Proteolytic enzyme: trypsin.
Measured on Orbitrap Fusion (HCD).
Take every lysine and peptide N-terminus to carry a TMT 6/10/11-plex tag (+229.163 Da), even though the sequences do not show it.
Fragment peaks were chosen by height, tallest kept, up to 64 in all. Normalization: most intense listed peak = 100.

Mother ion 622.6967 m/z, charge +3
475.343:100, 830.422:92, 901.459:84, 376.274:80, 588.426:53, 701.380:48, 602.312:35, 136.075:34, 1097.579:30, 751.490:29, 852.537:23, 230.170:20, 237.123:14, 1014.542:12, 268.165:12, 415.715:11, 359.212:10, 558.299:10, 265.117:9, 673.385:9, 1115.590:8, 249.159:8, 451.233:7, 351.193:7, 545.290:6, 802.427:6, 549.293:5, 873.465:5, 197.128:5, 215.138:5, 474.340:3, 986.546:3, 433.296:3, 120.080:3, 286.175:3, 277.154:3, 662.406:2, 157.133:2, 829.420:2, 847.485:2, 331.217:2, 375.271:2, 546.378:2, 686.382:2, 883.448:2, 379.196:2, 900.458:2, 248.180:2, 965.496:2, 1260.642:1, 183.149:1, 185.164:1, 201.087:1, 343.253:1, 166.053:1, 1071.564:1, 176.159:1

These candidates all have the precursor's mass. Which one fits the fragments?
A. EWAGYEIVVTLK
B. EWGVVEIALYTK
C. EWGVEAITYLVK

Chosen: C (EWGVEAITYLVK). The number of matched b and y ions is 3 for A, 5 for B and 13 for C.

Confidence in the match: confident
Fragment assignments: 376.274 is y1, 475.343 is y2, 588.426 is y3, 751.490 is y4, 852.537 is y5, 359.212 is b1, 545.290 is b2, 602.312 is b3, 701.380 is b4, 830.422 is b5, 901.459 is b6, 1014.542 is b7, 1115.590 is b8, 883.448 is b6-H2O, 1097.579 is b8-H2O, 1260.642 is b9-H2O, 331.217 is a1, 673.385 is a4, 802.427 is a5, 873.465 is a6, 986.546 is a7, 197.128 is internal IT-H2O, 201.087 is internal EA, 215.138 is internal IT, 237.123 is internal TY-CO, 249.159 is internal YL-CO, 265.117 is internal TY, 268.165 is internal AIT-H2O, 277.154 is internal YL, 286.175 is internal AIT, 136.075 is imm Y, 230.170 is cleaved tag